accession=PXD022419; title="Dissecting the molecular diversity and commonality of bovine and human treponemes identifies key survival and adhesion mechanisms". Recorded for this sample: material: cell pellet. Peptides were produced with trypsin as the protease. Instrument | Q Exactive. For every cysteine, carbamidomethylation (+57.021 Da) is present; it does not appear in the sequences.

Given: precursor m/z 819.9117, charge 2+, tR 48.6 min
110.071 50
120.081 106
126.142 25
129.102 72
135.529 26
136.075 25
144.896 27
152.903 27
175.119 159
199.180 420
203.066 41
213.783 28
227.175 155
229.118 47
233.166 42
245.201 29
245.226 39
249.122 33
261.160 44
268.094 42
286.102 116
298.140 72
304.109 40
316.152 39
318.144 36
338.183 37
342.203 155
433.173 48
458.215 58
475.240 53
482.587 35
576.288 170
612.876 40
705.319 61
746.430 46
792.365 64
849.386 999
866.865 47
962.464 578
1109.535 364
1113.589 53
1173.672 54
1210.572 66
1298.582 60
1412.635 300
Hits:
1. ILDSTFLGSETHYR - confident, 99%
Elemental formula: C73H111N19O24; Theoretical neutral mass: 1637.8049 Da; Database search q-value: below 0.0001; Stretches of unproven order: none
Assigned peaks:
- 110.071: imm(H)
- 120.081: imm(F)
- 136.075: imm(Y)
- 175.119: y1
- 199.180: a2
- 203.066: internal DS
- 227.175: b2
- 229.118: internal LD
- 233.166: internal FL-CO
- 249.122: internal TF
- 261.160: internal FL
- 298.140: internal LDS-H2O
- 316.152: internal LDS
- 338.183: y2
- 342.203: b3
- 458.215: y3-NH3
- 475.240: y3
- 576.288: y4
- 705.319: y5
- 792.365: y6
- 849.386: y7
- 962.464: y8
- 1109.535: y9
- 1210.572: y10
- 1412.635: y12